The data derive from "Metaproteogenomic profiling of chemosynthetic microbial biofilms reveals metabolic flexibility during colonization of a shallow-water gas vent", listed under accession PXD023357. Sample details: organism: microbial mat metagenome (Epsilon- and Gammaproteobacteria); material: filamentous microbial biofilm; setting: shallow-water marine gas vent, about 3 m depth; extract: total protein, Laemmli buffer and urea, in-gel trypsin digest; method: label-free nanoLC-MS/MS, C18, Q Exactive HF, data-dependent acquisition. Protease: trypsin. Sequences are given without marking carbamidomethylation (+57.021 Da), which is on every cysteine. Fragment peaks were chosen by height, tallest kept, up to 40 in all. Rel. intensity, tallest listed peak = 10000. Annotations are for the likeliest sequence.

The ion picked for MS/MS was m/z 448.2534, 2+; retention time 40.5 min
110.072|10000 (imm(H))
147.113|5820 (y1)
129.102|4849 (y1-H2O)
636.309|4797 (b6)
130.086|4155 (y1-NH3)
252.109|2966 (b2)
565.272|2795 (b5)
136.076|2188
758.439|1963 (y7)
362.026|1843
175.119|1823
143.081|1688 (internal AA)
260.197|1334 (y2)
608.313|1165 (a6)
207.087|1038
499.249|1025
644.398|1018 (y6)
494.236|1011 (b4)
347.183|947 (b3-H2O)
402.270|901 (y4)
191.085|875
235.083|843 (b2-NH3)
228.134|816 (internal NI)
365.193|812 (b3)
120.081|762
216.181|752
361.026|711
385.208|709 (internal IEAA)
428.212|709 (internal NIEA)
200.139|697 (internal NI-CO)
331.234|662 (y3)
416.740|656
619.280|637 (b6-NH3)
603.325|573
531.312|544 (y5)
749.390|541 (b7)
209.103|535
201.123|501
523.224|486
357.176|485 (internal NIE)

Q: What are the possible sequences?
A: HNIEAAIK
Conf.: 99%
Other possibilities: none in contention